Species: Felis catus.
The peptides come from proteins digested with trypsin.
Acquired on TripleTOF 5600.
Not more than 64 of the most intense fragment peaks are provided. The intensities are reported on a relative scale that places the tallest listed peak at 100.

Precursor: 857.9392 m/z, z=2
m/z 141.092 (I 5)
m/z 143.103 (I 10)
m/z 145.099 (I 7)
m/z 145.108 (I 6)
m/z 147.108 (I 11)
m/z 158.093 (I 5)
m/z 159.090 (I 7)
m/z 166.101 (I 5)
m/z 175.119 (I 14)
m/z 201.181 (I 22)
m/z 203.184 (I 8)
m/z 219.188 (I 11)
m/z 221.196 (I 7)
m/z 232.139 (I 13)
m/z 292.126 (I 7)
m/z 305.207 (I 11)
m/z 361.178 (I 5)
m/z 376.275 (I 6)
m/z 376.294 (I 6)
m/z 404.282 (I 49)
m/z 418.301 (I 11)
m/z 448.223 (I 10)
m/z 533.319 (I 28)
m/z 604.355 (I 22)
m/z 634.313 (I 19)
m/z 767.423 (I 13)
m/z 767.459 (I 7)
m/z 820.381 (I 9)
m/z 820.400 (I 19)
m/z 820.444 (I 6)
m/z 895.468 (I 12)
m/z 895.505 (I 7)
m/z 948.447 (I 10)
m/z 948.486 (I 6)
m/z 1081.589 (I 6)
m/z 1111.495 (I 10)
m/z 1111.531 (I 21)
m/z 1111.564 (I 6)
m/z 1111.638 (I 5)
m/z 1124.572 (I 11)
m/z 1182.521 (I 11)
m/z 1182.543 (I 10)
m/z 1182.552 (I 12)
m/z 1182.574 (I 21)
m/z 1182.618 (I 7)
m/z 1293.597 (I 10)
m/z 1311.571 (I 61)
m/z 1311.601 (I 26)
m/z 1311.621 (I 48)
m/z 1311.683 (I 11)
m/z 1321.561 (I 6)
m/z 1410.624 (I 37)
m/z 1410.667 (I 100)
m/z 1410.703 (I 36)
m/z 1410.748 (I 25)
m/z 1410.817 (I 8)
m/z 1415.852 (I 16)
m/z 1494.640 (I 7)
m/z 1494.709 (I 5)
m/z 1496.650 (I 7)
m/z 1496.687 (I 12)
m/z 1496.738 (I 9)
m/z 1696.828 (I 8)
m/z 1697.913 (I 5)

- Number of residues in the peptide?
  The peptide is 12 residues long.

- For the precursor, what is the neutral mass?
  Take the m/z, subtract 1.00728, multiply what remains by 2, and you get 1713.864 Da.

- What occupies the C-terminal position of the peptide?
  That is arginine (R).

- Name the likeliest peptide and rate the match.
  [iTRAQ8plex]-VEAYQWSVSEGR
Assignment confidence: firm, 99%

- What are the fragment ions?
  * 158.093 = y1-NH3
* 159.090 = imm(W)
* 175.119 = y1
* 232.139 = y2
* 361.178 = y3
* 376.294 = a1
* 404.282 = b1
* 448.223 = y4
* 533.319 = b2
* 604.355 = b3
* 634.313 = y6
* 767.423 = b4
* 820.400 = y7
* 895.468 = b5
* 948.447 = y8
* 1111.531 = y9
* 1182.552 = y10
* 1293.597 = y11-H2O
* 1311.601 = y11

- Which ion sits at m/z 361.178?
  The ion observed at m/z 361.178 is y3. It represents the last 3 residues (EGR), charge 1+.

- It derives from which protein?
  Phospholipase A2 activating protein (PLAA, A0ABI7YV21), residues 362 to 373.